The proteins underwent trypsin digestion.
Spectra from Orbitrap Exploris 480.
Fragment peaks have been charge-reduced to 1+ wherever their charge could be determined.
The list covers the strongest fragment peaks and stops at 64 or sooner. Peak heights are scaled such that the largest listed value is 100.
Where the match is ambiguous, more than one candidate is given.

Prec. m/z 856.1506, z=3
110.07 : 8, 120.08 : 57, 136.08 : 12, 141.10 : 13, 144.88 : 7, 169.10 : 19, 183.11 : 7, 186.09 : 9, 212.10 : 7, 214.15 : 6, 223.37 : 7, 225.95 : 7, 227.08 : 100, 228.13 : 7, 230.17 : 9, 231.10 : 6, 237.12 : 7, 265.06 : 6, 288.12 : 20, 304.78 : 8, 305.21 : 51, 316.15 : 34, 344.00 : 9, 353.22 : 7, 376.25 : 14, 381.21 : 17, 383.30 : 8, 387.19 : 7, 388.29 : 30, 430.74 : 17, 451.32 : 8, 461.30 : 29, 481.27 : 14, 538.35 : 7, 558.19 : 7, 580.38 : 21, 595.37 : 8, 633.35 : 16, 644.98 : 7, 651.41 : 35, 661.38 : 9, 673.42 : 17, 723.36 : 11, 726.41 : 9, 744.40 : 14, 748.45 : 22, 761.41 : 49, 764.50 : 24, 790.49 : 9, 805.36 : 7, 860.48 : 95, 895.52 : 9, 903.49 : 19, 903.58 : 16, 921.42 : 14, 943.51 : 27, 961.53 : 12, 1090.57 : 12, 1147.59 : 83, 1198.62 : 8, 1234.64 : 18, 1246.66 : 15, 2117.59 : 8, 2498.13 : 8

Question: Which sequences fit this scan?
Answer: (tmtpro)-GVGDQVTEGVQLLAFK(tmtpro)PAE, 0.99

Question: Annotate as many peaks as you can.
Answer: 120.08 = Imm-F | 288.12 = TEG internal | 305.21 = cleaved tag | 316.15 = y3 | 387.19 = VTEG internal | 461.30 = b2 | 633.35 = b4 | 651.41 = AFK(tmtpro) internal | 748.45 = y4 | 761.41 = b5 | 764.50 = LAFK(tmtpro) internal | 860.48 = b6 | 895.52 = y5 | 943.51 = b7-H2O | 961.53 = b7 | 1090.57 = b8 | 1147.59 = b9 | 1246.66 = b10

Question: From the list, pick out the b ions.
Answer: b2, b4, b5, b6, b7, b8, b9 and b10.

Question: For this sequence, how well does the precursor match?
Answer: The computed m/z is 856.1506; the error is therefore 0.0 ppm.